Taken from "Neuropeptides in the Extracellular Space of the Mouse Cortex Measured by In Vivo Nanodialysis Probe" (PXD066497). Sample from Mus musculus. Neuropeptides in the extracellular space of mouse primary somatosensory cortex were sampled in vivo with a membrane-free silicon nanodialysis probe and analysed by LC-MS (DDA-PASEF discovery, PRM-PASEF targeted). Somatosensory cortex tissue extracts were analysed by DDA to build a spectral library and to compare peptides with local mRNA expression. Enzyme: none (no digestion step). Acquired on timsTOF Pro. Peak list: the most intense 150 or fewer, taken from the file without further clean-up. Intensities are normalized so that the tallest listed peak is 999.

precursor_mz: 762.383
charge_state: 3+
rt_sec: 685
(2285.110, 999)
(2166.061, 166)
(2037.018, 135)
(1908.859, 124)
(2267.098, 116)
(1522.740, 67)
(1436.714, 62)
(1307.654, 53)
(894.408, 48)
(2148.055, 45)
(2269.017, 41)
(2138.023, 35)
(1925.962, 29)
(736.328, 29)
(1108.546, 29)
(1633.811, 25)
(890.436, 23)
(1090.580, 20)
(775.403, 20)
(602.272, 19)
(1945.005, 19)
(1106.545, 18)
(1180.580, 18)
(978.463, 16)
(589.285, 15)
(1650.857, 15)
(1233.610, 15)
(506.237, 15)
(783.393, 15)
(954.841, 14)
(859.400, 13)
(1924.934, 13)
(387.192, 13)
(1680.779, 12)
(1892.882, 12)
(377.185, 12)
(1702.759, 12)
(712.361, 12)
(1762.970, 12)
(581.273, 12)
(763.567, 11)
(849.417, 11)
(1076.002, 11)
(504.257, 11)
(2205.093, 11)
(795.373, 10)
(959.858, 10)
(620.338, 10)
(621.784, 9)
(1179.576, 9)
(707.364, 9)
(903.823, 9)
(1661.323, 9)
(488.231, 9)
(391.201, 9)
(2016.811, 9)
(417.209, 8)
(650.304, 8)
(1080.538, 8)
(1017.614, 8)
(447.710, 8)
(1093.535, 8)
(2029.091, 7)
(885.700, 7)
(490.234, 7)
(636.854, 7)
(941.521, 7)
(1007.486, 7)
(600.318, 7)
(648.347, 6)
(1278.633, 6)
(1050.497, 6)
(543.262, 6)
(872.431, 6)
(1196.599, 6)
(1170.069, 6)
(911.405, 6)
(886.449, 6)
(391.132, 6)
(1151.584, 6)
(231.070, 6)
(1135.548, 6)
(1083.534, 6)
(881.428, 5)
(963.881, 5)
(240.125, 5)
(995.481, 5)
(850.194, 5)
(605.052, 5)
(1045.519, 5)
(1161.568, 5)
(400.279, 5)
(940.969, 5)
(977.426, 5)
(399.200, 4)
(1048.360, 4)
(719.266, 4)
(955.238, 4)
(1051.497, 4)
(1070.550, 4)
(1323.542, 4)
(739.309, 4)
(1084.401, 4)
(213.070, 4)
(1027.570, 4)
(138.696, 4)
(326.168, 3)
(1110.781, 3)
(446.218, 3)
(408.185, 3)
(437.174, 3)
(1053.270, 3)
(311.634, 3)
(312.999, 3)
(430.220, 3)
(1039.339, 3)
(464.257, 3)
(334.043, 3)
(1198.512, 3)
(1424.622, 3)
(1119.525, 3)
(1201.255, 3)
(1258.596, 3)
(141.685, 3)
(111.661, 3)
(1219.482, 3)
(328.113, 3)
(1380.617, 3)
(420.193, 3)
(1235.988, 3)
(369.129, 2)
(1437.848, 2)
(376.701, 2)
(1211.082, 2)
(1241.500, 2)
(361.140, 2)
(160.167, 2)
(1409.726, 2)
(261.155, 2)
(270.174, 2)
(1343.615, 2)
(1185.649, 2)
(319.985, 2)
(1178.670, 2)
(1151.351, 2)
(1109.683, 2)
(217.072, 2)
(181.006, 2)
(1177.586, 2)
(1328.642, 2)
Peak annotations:
ion	m/z
y4	506.24
y6	736.33
y7	849.42
y8	978.46
y9	1106.55
y10	1177.59
y11	1278.63
y18	2138.02
b3	391.20
b5	648.35
b7	894.41
b7 2+	447.71
b8	1007.49
b8 2+	504.26
b9	1108.55
b10	1179.58
b11	1307.65
b12	1436.71
b13 2+	775.40
b14	1650.86
b15 2+	890.44
b17	2037.02
b18	2166.06
b18 2+	1083.53
y4-H2O	488.23
b10-H2O	1161.57
b14-NH3	1633.81
b15-H2O 2+	881.43
b18-H2O	2148.06
a9	1080.54
a10	1151.58
precursor	2285.11
Call: FSREKMDLTAKELTEEKET
Match probability: 99%
Mods: none
Molecular formula: C97H161N25O36S
Monoisotopic mass: 2284.1257 Da
Bond coverage: 14 of 18
From protein: Malate dehydrogenase, cytoplasmic (Mdh1, P14152)
Position in protein: 308-326
Protein's organism: Mus musculus
Precursor neutral mass: 2284.127 Da
Residues whose order the peaks leave open: S2-R3, E4-K5, M6-D7, E16-K17